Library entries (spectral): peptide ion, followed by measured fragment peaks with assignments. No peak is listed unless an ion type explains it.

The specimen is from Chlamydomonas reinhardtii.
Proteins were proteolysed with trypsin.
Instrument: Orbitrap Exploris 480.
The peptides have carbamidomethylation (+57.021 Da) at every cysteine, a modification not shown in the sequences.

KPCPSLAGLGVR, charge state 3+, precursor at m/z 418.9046
157.109 (57) "y1-H2O",
158.093 (71) "y1-NH3",
175.120 (999) "y1",
222.651 (52) "y4 2+",
226.156 (67) "b2",
257.162 (75) "y2-NH3",
274.188 (86) "y2",
276.634 (38) "b5-H2O 2+",
314.183 (69) "y3-NH3",
331.209 (385) "y3",
386.187 (57) "b3",
444.293 (116) "y4",
501.316 (543) "y5",
552.260 (127) "b5-H2O",
555.258 (37) "internal PCPSL",
570.270 (235) "b5",
572.352 (339) "y6",
655.362 (55) "a6",
683.356 (281) "b6",
811.417 (111) "b8"
Conf.: very high, 99%